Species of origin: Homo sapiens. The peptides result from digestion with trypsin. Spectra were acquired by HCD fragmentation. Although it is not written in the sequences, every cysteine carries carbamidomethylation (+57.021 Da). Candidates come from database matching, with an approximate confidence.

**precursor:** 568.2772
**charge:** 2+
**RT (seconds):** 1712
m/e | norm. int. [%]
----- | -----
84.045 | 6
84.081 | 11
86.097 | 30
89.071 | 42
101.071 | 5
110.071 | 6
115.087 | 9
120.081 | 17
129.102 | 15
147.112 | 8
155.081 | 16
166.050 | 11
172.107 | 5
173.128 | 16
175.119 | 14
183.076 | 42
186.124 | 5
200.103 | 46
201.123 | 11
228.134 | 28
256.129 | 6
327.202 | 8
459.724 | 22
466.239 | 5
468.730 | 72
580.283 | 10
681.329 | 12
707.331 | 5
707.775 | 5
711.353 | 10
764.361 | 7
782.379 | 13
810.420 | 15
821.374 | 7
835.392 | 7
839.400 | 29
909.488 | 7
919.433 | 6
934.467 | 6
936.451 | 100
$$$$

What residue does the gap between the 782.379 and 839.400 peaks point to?
Peak-to-peak difference 57.021; matches glycine (G), residue mass 57.021.

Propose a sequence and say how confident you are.
AQPGTTNYQR
Confidence: 0.99

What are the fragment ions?
ion	m/z
imm Q-NH3	84.045
imm Q	101.071
PG internal	155.081
a2	172.107
y1	175.119
b2-NH3	183.076
b2	200.103
PGT internal	256.129
y8-H2O(2+)	459.724
y3	466.239
y8(2+)	468.730
y4	580.283
y5	681.329
y6-H2O	764.361
y6	782.379
y7	839.400
y8-NH3	919.433
y8	936.451